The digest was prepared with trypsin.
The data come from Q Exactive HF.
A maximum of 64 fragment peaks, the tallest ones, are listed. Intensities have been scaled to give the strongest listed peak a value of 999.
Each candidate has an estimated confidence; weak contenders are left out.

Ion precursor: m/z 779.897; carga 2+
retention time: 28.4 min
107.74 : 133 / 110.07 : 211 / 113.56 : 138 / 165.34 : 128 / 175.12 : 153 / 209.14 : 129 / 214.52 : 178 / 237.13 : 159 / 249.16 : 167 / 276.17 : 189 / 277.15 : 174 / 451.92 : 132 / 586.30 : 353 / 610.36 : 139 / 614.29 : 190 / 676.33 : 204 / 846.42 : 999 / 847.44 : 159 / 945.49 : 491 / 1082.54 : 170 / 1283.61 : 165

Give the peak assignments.
Imm-H (110.07), y1 (175.12), internal HV-CO (209.14), internal HV (237.13), a2 (249.16), y2 (276.17), b2 (277.15), a5 (586.30), b5 (614.29), y6 (676.33), y8 (846.42), y9 (945.49), y10 (1082.54), b12 (1283.61)

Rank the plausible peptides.
IYEAHVGISSPETR (high)

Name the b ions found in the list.
b2, b5 and b12.

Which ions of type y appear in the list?
y1, y2, y6, y8, y9 and y10.

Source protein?
1,4-alpha-glucan-branching enzyme (ASPBRDRAFT_165825, A0A1L9UZT2), residues 190 to 203.